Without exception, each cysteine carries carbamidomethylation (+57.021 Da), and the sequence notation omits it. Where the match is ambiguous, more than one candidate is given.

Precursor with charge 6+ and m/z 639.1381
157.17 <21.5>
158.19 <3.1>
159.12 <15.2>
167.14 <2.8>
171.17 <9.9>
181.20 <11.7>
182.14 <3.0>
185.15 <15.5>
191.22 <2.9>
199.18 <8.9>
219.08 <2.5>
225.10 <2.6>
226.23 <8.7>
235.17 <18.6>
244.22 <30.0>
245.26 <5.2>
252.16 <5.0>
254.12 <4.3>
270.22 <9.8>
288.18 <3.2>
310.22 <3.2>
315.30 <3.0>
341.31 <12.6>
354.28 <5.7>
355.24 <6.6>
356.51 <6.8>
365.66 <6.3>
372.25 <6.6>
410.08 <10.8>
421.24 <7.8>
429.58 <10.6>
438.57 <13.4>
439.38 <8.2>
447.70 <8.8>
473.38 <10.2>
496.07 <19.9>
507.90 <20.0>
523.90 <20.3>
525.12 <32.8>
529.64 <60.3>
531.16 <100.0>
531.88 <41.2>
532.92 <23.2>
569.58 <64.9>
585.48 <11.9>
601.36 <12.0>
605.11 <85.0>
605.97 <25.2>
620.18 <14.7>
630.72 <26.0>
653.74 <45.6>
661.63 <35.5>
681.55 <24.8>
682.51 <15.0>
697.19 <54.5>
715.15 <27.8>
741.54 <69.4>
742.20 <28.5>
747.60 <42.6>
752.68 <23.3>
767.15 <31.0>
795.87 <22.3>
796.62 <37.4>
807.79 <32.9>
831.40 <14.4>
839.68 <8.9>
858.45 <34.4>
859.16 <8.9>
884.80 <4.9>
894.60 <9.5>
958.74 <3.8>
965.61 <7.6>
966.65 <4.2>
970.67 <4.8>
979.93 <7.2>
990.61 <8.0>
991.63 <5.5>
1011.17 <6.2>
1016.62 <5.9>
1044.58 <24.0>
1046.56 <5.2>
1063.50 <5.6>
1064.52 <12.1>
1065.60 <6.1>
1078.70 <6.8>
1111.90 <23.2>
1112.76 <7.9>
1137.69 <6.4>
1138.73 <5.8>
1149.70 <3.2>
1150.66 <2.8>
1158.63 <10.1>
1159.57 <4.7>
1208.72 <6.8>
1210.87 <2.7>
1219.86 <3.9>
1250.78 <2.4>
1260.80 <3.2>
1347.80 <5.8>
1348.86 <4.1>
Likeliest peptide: SPQNSHSHSTPSSSVRPNS(ph)PSPTALAFGDHPIVQPK via the M+1 peak (40%); alternatively SPQN(deam)SHSHSTPS(ph)SSVRPNSPSPTALAFGDHPIVQPK (15%); alternatively SPQNSHSHSTPSSSVRPNSPS(ph)PTALAFGDHPIVQPK via the M+1 peak (10%); alternatively SPQNSHSHSTPS(ph)SSVRPNSPSPTALAFGDHPIVQPK via the M+1 peak (10%)
Measured neutral mass: 3828.785 Da (M+1 peak)
Fragment annotation for the leading candidate: y2 = 244.22; y3 = 372.25; y6 = 681.55; y6++ = 341.31; y9 = 990.61; y10 = 1137.69; y10++ = 569.58; y11 = 1208.72; y11++ = 605.11; y12++ = 661.63; y13++ = 697.19; y14++ = 747.60; y15++ = 795.87; y16++ = 839.68; b2 = 185.15; b8++ = 438.57; b10 = 1063.50; y2-H2O = 226.23; y3-H2O = 354.28; y3-NH3 = 355.24; b2-H2O = 167.14; a2 or b3++ = 157.17; b4-NH3 or y7++ = 410.08; y9++ or b5-H2O = 496.07; y9 isotope = 991.63; y10 isotope = 1138.73

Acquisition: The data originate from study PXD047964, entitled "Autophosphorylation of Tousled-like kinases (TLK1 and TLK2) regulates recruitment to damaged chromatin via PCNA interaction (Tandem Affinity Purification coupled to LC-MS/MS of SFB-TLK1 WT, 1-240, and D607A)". Source species: Homo sapiens. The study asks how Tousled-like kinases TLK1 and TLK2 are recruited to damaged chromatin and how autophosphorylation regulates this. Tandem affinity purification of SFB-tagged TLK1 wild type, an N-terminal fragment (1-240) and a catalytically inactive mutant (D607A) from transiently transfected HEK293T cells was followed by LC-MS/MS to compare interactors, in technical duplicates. Sample details: strain: HEK293T; material: cells; treatment: tandem affinity purification with SFB-TLK1 bait; extract: streptavidin and S-protein affinity purified complexes. Proteins were subjected to digestion with trypsin. Spectra from Orbitrap Fusion Lumos. Fragment tolerance: 0.5 m/z.